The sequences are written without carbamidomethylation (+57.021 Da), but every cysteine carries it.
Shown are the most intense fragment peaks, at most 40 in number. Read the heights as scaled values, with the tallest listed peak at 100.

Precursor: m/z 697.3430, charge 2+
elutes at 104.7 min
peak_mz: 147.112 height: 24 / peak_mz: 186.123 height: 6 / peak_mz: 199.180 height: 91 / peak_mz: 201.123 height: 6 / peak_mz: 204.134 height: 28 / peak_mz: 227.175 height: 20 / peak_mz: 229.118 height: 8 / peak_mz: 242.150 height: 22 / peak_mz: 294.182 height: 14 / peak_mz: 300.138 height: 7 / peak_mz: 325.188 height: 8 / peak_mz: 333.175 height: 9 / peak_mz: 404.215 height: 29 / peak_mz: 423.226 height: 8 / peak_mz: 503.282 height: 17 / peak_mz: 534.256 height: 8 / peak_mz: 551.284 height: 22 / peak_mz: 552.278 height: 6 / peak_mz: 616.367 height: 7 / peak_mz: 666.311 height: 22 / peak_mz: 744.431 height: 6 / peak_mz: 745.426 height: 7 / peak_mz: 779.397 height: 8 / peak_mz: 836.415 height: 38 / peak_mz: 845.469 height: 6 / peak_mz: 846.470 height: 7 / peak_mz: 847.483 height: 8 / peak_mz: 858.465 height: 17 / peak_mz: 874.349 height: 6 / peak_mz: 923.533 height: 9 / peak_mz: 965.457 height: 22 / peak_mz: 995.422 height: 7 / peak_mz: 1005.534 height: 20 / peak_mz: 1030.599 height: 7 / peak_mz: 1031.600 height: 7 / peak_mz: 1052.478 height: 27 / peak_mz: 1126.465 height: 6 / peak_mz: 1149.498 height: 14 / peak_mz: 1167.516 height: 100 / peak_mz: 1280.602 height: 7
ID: ILN[+0.9840]SEGLDQEFK [99%]
Formula: C61H96N14O23
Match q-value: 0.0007
Residues whose order the peaks leave open: none
Peak labels:
147.112	y1
199.180	a2
201.123	LN[+0.9840]-CO internal
227.175	b2
229.118	LN[+0.9840] internal
294.182	y2
423.226	y3
534.256	y4-NH3
551.284	y4
666.311	y5
779.397	y6
836.415	y7
965.457	y8
1052.478	y9
1149.498	y10-H2O
1167.516	y10
1280.602	y11

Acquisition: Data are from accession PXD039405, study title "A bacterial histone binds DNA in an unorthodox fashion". Conditions of this sample: organism: Bdellovibrio bacteriovorus; material: cells; extract: whole cell extract; method: Q Exactive, HCD, 120 min gradient. Digestion was done with trypsin. Fragmented using HCD.